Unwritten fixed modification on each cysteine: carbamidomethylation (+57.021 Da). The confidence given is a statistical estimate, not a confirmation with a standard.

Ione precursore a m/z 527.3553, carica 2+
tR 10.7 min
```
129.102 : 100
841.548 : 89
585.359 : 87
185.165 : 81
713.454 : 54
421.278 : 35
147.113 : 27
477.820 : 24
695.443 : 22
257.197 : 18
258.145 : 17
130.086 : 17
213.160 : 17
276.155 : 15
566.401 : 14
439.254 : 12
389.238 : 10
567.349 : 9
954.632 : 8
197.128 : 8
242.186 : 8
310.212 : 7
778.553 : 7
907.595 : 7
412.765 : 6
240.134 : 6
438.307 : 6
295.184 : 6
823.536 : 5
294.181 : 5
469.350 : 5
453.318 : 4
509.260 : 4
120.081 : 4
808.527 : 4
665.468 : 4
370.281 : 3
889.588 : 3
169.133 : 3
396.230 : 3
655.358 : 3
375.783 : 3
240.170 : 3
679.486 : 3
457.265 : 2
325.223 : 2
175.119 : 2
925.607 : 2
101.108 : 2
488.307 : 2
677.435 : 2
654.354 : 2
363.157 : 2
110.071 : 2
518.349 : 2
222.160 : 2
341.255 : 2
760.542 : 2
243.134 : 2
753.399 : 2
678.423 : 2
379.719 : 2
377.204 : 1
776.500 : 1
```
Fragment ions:
| m/z | ion |
|---|---|
| 147.113 | y1 |
| 276.155 | y2 |
| 389.238 | y3 |
| 488.307 | y4 |
| 585.359 | y5 |
| 713.454 | y6 |
| 841.548 | y7 |
| 421.278 | y7++ |
| 954.632 | y8 |
| 477.820 | y8++ |
| 213.160 | b2 |
| 341.255 | b3 |
| 469.350 | b4 |
| 566.401 | b5 |
| 665.468 | b6 |
| 778.553 | b7 |
| 907.595 | b8 |
| 129.102 | y1-H2O |
| 130.086 | y1-NH3 |
| 258.145 | y2-H2O |
| 567.349 | y5-H2O |
| 695.443 | y6-H2O |
| 823.536 | y7-H2O |
| 412.765 | y7-NH3++ |
| 760.542 | b7-H2O |
| 889.588 | b8-H2O |
| 185.165 | a2 |
| 518.349 | parent-H2O++ |
| 169.133 | int(PV-CO) |
| 197.128 | int(PV) |
| 242.186 | int(IK) |
| 243.134 | int(IE) |
| 257.197 | int(KK) |
| 310.212 | int(PVI) |
| 325.223 | int(KPV) |
| 370.281 | int(IKK) |
| 438.307 | int(KPVI) |
| 439.254 | int(PVIE) |
| 453.318 | int(KKPV) |
| 101.108 | K immonium |
Proposed peptide: VIKKPVIEK
Chance of being right: 0.99
PTMs: none
Theoretical neutral mass: 1052.6958 Da
Protein match: Titin (TTN, Q8WZ42)
Protein positions: 10107-10115
Species: Homo sapiens
Measured neutral mass: 1052.696 Da
Order taken from the database: none

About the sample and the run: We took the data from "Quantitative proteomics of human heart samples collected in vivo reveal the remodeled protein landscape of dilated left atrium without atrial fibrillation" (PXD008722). Species: Homo sapiens. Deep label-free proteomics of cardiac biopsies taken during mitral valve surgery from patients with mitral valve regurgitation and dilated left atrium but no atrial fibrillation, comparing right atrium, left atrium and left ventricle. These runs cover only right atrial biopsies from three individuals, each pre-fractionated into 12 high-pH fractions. Protease for the digest: trypsin. For these measurements the instrument was Q Exactive and fragmentation was done by HCD.